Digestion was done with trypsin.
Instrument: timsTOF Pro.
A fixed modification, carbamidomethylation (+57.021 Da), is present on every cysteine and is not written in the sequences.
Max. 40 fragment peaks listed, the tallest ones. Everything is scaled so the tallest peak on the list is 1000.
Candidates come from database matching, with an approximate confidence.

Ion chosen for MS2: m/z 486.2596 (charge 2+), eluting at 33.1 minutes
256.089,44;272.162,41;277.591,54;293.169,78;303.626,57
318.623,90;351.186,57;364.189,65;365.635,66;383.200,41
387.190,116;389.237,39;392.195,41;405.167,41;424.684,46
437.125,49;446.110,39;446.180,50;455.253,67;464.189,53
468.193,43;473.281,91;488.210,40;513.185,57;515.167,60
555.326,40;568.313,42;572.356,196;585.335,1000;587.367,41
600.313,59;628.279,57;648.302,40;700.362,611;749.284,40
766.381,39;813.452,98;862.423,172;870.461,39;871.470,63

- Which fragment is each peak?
  y5 at 585.34; y6 at 700.36; b4 at 387.19; y7 at 813.45; y5^2 at 293.17; y5-NH3 at 568.31; b3 at 272.16; y8 at 870.46

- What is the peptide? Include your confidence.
  TGLDPEIAR 0.95

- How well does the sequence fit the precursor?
  Calc. m/z 486.2615, error -3.8 ppm.